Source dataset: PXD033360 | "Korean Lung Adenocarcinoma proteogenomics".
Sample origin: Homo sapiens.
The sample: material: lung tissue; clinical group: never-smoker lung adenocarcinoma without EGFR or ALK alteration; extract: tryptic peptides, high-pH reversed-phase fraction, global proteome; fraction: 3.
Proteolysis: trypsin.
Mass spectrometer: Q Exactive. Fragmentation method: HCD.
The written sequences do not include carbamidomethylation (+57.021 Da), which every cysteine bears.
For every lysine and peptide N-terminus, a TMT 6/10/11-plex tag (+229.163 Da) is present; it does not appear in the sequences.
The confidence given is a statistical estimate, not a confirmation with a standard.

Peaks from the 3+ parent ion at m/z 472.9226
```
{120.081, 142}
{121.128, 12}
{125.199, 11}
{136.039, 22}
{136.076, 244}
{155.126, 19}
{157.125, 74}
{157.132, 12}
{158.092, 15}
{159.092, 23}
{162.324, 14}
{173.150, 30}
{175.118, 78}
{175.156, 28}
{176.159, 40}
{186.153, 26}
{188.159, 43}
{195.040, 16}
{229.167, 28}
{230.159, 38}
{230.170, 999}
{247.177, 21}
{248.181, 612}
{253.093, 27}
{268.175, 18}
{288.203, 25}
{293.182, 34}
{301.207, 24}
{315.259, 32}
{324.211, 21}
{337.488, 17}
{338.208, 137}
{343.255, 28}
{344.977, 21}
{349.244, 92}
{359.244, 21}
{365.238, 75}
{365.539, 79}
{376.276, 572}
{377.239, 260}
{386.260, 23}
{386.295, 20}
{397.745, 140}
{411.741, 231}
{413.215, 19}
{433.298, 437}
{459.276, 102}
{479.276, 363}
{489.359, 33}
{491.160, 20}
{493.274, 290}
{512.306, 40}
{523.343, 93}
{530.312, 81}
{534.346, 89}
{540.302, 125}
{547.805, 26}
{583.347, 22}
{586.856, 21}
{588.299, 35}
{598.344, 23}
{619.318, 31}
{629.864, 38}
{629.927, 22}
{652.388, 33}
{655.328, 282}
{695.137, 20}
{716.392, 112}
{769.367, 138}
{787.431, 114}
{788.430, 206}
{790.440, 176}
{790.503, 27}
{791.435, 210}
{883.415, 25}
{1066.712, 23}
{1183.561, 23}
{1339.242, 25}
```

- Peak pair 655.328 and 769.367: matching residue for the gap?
  Peak-to-peak difference 114.039; matches asparagine (N), residue mass 114.043.

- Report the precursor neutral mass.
  Result 1415.746 Da; calc: (m/z − 1.00728) × 3.

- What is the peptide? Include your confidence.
  FYDNNTGK
ID confidence: 0.99
Competing matches: -

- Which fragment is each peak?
  120.081: imm. F
136.076: imm. Y
230.170: whole tag
349.244: a(1)
376.276: y(1)
377.239: b(1)
433.298: y(2)
512.306: a(2)
534.346: y(3)
540.302: b(2)
655.328: b(3)
769.367: b(4)
883.415: b(5)

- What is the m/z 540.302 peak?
  mz=540.302; ion=b(2); description=the first 2 residues (FY), charge 1+

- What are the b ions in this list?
  b1, b2, b3, b4 and b5.